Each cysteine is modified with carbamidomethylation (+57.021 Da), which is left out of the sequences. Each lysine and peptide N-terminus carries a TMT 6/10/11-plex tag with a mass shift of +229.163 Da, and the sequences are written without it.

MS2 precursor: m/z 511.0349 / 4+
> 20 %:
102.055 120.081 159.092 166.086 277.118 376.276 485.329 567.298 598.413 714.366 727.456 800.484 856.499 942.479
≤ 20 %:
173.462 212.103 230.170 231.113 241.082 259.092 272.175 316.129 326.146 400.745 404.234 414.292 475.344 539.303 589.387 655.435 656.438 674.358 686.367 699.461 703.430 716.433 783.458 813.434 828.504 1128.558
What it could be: {"SSYFVEWIPNNVK": 0.99}
Elemental formula: C91[13C]8H147N19[15N]2O25 | Error: +0.9 ppm | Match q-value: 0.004 | Termini: one end was not made by the enzyme
Peaks accounted for: {"y1+ +K": 376.276, "y2+ +V": 475.344, "y3+ +N": 589.387, "y4+ +N": 703.430, "y5+ +P": 800.484, "y5++": 400.745, "b2+ +SS": 404.234, "b3+ +Y": 567.298, "b4+ +F": 714.366, "b5+ +V": 813.434, "b6+ +E": 942.479, "b7+ +W": 1128.558, "y5-NH3+": 783.458, "a3+": 539.303, "a4+": 686.367, "internal PN": 212.103, "internal EW": 316.129, "internal PNN": 326.146, "immonium E": 102.055, "immonium F": 120.081, "immonium W": 159.092, "tag ion": 230.170}

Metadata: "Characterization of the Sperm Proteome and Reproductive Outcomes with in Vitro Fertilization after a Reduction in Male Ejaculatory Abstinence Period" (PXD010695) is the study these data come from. The biological source of the sample is Homo sapiens. Recorded for this sample: material: sperm from semen; clinical group: normal. Enzyme used for proteolysis: trypsin. Instrument: Orbitrap Fusion (fragmentation by HCD).